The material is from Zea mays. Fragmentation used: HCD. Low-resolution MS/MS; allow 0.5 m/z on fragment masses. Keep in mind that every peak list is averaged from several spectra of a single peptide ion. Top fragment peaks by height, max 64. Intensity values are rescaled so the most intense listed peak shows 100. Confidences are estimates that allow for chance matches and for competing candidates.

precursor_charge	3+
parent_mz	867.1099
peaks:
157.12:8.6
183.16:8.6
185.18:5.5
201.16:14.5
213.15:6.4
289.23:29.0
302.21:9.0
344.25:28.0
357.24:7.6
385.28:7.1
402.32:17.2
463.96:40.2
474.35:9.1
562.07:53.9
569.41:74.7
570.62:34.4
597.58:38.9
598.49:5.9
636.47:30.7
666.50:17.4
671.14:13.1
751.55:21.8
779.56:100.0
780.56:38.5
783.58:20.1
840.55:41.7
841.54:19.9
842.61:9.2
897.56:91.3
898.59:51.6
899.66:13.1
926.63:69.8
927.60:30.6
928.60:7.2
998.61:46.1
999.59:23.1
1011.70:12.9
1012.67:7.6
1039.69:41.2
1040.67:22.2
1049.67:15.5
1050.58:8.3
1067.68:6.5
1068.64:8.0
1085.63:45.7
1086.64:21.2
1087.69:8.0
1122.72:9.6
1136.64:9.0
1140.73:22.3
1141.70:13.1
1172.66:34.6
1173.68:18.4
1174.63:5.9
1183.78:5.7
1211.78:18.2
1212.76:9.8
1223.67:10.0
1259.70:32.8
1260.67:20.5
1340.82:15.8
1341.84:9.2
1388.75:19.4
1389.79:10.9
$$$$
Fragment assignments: 779.56 -> b7 | 897.56 -> y8 | 569.41 -> b5 | 926.63 -> b8 | 898.59 -> y8 iso1 | 998.61 -> y9 | 1085.63 -> y10 | 840.55 -> y7 | 1039.69 -> b9 | 463.96 -> b8^2+ | 780.56 -> b7 iso1 | 1172.66 -> y11 | 1259.70 -> y12 | 636.47 -> y5 | 927.60 -> b8 iso1 | 289.23 -> y2 | 999.59 -> y9 iso1 | 1140.73 -> b10 | 1040.67 -> b9 iso1 | 751.55 -> a7 | 1086.64 -> y10 iso1 | 1260.67 -> y12 iso1 | 783.58 -> y6 | 841.54 -> y7 iso1 | 1388.75 -> y13 | 1173.68 -> y11 iso1 | 1211.78 -> b11 | 666.50 -> b6 | 402.32 -> y3 | 1340.82 -> b12 | 1141.70 -> b10 iso1 | 671.14 -> b12^2+ | 1011.70 -> a9 | 1389.79 -> y13 iso1 | 1212.76 -> b11 iso1 | 1341.84 -> b12 iso1 | 157.12 -> y1-H2O | 1068.64 -> y10-NH3 | 357.24 -> b3 | 385.28 -> y3-NH3 | 1067.68 -> y10-H2O | 1183.78 -> a11
Proposed sequence: RISPDPIFLTAESSSTGGFYAINR
Estimated confidence: confident
Modifications: none | Elemental formula: C116H179N31O37 | Backbone bonds with an ion: 18 of 23